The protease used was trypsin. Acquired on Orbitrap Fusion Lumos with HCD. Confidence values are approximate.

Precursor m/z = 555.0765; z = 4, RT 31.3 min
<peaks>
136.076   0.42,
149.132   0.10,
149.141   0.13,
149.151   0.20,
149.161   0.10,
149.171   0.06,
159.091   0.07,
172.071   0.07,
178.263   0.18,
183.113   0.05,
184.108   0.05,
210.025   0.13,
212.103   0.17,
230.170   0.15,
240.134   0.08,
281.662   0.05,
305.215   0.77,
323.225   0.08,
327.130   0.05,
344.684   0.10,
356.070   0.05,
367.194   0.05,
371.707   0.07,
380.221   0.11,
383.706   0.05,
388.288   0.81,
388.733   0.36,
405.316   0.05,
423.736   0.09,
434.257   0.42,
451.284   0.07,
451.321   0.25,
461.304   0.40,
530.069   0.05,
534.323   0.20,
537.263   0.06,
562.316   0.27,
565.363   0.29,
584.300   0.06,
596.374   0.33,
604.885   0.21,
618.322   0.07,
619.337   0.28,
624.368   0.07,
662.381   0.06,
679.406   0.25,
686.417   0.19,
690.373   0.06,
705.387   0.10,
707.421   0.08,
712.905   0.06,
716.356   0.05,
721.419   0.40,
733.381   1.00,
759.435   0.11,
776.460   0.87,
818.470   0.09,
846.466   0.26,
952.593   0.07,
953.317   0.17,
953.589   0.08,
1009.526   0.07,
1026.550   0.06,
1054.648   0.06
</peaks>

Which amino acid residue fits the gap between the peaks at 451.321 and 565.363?
The gap amounts to 114.042; the matching residue is asparagine (N) at residue mass 114.043.

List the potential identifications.
[TMTpro]-EQGNIYK[TMTpro]PNNK[TMTpro], near certain, 99%

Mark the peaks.
733.381 -> b(4) | 776.460 -> y(4) | 305.215 -> whole tag | 434.257 -> b(1) | 136.076 -> imm Y | 721.419 -> b(7)(2+) | 388.733 -> y(4)(2+) | 596.374 -> y(5)-NH3(2+) | 565.363 -> y(2) | 619.337 -> b(3) | 562.316 -> b(2) | 846.466 -> b(5) | 679.406 -> y(3) | 451.321 -> y(1) | 604.885 -> y(5)(2+) | 534.323 -> a(2) | 686.417 -> y(6)(2+) | 212.103 -> internal-PN | 380.221 -> y(4)-NH3(2+) | 759.435 -> y(4)-NH3 | 705.387 -> a(4) | 818.470 -> a(5) | 1009.526 -> b(6) | 172.071 -> internal-GN | 662.381 -> y(3)-NH3 | 712.905 -> b(7)-NH3(2+) | 184.108 -> internal-PN-CO | 716.356 -> b(4)-NH3

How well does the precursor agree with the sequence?
The calculated value is m/z 555.0757, and the resulting error is +1.5 ppm.